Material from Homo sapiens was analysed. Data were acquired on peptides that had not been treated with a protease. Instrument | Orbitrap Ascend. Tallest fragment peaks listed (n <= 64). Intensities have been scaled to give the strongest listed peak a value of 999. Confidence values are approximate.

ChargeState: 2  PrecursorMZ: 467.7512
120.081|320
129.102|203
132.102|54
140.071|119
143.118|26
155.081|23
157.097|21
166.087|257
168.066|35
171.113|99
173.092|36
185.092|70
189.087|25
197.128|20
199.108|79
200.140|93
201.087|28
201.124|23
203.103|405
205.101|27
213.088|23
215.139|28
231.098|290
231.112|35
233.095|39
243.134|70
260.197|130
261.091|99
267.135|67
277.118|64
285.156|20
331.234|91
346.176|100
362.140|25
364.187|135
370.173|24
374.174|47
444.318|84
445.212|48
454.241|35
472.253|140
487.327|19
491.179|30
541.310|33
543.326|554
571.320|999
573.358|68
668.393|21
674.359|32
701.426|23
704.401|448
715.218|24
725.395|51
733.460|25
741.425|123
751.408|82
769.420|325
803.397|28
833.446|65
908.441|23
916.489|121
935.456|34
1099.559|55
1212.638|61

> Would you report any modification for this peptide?
No modification to report.

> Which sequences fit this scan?
1. TEMEIAKL [0.99]

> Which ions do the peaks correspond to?
132.102 y1 | 203.103 a2 | 213.088 b2-18 | 231.098 b2 | 260.197 y2 | 331.234 y3 | 362.140 b3 | 374.174 internal MEI | 444.318 y4 | 445.212 internal MEIA | 491.179 b4 | 573.358 y5 | 704.401 y6 | 803.397 b7 | 833.446 y7

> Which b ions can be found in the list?
b2, b3, b4 and b7.

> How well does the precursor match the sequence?
Calculated m/z: 467.7493; error: +4.0 ppm.

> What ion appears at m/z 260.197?
m/z 260.197 = y2; the last 2 residues (KL), charge 1+.